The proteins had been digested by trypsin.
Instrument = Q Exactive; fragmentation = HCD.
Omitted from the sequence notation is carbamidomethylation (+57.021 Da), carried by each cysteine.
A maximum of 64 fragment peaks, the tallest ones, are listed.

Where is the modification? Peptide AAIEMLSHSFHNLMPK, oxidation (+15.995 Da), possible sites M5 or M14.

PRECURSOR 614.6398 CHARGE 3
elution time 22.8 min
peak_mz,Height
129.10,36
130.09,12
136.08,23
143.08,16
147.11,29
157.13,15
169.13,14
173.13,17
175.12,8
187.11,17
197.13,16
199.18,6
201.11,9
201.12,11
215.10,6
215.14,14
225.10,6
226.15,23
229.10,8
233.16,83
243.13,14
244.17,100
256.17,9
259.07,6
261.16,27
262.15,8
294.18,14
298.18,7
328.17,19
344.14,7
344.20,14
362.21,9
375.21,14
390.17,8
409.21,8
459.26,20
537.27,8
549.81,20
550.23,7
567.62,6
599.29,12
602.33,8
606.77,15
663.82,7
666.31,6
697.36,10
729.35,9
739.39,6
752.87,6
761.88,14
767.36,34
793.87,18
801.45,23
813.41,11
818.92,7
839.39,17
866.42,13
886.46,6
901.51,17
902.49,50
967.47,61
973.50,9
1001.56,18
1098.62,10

Ion(s) y3+ at 375.21, y10++ at 599.29 and y8+ at 973.50: match for M5, no match for M14. The modification is placed on M5, which gives AAIEM(ox)LSHSFHNLMPK.

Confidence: 99%
Labelled peaks: 147.11 = y1+, 244.17 = y2+, 375.21 = y3+, 602.33 = y5+, 739.39 = y6+, 886.46 = y7+, 973.50 = y8+, 599.29 = y10++, 729.35 = y12++, 793.87 = y13++, 143.08 = b2+, 256.17 = b3+, 129.10 = y1-H2O+, 130.09 = y1-NH3+, 226.15 = y2-H2O+, 697.36 = y12-CH4SO++, 761.88 = y13-CH4SO++, 390.17 = internal IEM(ox)